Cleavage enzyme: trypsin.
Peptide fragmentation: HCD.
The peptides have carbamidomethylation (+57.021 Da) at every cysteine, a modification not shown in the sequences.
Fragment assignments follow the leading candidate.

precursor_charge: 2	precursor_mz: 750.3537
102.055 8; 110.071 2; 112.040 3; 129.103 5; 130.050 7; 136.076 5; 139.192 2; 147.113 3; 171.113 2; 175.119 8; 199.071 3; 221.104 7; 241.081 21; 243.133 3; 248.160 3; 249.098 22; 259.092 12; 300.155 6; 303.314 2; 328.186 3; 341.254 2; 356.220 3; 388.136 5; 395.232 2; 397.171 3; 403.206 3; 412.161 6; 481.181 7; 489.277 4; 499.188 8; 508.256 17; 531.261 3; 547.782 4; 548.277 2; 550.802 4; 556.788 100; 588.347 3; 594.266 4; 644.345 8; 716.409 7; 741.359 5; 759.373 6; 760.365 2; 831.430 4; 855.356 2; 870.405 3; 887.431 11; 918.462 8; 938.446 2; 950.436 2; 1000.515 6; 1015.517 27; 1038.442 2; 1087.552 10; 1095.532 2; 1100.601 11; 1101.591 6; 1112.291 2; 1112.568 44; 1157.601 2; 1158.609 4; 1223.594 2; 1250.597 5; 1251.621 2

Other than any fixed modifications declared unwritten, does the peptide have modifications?
Yes, acetylation on the N-terminus.

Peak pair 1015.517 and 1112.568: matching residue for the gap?
A gap of 97.051 fits proline (P), residue mass 97.053.

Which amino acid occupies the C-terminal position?
R = arginine.

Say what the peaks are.
y1 175.119, y4 489.277, y5 588.347, y6 716.409, y7 831.430, y8 918.462, y9 1015.517, y10 1112.568, y10(2+) 556.788, b1 130.050, b2 259.092, b3 388.136, y10-H2O(2+) 547.782, y10-NH3(2+) 548.277, y11-H2O 1223.594, b2-H2O 241.081, a1 102.055, internal PPSD 397.171

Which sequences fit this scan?
1. (ac)-SEEPPSDQVNSLR | 99%

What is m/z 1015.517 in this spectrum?
At m/z 1015.517: y9, corresponding to the last 9 residues (PSDQVNSLR), charge 1+.

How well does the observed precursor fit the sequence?
Calculated m/z: 750.3523; error: +1.9 ppm.

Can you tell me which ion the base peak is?
m/z 556.788, ion y10(2+), the last 10 residues (PPSDQVNSLR), charge 2+.